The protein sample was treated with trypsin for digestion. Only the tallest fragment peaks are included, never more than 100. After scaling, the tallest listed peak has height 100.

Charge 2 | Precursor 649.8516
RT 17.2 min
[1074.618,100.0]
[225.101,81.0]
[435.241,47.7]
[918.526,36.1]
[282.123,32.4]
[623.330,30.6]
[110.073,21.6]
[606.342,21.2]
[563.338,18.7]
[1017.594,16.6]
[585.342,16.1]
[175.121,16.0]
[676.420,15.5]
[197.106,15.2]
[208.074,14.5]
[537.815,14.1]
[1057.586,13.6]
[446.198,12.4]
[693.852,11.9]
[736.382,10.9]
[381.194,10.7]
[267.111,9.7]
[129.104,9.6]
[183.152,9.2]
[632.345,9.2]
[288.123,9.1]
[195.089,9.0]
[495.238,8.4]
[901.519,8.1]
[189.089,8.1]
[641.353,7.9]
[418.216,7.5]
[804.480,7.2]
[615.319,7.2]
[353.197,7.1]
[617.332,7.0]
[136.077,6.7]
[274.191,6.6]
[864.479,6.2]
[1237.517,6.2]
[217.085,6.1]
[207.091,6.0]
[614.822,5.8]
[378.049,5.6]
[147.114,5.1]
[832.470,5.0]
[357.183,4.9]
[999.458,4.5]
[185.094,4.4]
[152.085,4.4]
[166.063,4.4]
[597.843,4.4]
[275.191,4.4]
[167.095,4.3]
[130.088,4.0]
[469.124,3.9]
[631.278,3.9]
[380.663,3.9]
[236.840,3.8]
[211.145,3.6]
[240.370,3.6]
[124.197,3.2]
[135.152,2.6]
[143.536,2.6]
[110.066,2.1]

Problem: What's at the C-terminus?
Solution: Arginine, written R.

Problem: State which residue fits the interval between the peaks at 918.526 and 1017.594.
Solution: The distance between the peaks is 99.068, which fits the residue mass of valine (V), 99.068.

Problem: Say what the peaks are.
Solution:
y1 +R	175.121
y3 +PY	435.241
y4 +K	563.338
y5 +L	676.420
y6 +Q	804.480
y7 +N	918.526
y8 +V	1017.594
y9 +G	1074.618
y9²⁺	537.815
y10²⁺ +H	606.342
b2 +SH	225.101
b3 +G	282.123
b4 +V	381.194
b5 +N	495.238
b7 +QL	736.382
b8 +K	864.479
y3-NH3	418.216
y9-NH3	1057.586
b2-H2O	207.091
a2	197.106
a4	353.197
precursor-NH3²⁺	641.353
internal-HG-CO	167.095
internal-HG	195.089
Imm-H	110.073
Imm-Y	136.077

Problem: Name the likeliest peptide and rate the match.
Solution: SHGVNQLKPYR (almost certain, 99%)

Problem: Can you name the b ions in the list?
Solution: b2, b3, b4, b5, b7 and b8.